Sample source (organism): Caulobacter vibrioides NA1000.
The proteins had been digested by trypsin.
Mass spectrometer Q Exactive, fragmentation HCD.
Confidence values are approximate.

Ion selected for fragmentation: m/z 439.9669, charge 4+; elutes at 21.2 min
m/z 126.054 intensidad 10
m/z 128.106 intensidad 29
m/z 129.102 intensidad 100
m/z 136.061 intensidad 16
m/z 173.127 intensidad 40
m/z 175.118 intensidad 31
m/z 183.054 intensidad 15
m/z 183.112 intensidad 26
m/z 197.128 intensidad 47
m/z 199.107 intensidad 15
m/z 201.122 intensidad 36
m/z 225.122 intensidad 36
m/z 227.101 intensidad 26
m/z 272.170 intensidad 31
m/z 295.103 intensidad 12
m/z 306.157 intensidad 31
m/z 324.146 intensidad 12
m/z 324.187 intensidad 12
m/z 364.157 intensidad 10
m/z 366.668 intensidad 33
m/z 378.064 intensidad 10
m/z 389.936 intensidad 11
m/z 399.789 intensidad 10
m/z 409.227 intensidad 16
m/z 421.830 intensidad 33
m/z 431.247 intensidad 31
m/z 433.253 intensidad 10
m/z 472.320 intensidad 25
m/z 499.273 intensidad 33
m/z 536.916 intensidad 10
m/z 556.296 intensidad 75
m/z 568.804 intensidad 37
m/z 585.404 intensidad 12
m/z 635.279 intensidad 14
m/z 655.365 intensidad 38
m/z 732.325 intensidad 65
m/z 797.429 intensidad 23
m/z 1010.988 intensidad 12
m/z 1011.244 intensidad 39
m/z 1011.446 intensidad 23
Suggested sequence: VTPEHWFKPAEEMR
Est. probability: 90%
Formula: C80H117N21O22S
Calculated monoisotopic mass: 1755.8403 Da
Error: -1.0 ppm
Explained intensity: 27%
Backbone bonds with an ion: 5 of 13
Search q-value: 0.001
Precursor neutral mass: 1755.838 Da
Order taken from the database: V1-T2, P3-K8, A10-E12
Assigned peaks:
m/z 126.054 intensidad 10 "?"
m/z 128.106 intensidad 29 "?"
m/z 129.102 intensidad 100 "?"
m/z 136.061 intensidad 16 "?"
m/z 173.127 intensidad 40 "a2"
m/z 175.118 intensidad 31 "y1"
m/z 183.054 intensidad 15 "?"
m/z 183.112 intensidad 26 "b2-H2O"
m/z 197.128 intensidad 47 "?"
m/z 199.107 intensidad 15 "?"
m/z 201.122 intensidad 36 "b2"
m/z 225.122 intensidad 36 "?"
m/z 227.101 intensidad 26 "?"
m/z 272.170 intensidad 31 "?"
m/z 295.103 intensidad 12 "?"
m/z 306.157 intensidad 31 "y2"
m/z 324.146 intensidad 12 "?"
m/z 324.187 intensidad 12 "?"
m/z 364.157 intensidad 10 "internal-PEH"
m/z 366.668 intensidad 33 "y6++"
m/z 378.064 intensidad 10 "?"
m/z 389.936 intensidad 11 "y12++++"
m/z 399.789 intensidad 10 "?"
m/z 409.227 intensidad 16 "?"
m/z 421.830 intensidad 33 "?"
m/z 431.247 intensidad 31 "?"
m/z 433.253 intensidad 10 "?"
m/z 472.320 intensidad 25 "?"
m/z 499.273 intensidad 33 "?"
m/z 536.916 intensidad 10 "?"
m/z 556.296 intensidad 75 "?"
m/z 568.804 intensidad 37 "?"
m/z 585.404 intensidad 12 "?"
m/z 635.279 intensidad 14 "y5"
m/z 655.365 intensidad 38 "?"
m/z 732.325 intensidad 65 "y6"
m/z 797.429 intensidad 23 "?"
m/z 1010.988 intensidad 12 "?"
m/z 1011.244 intensidad 39 "?"
m/z 1011.446 intensidad 23 "?"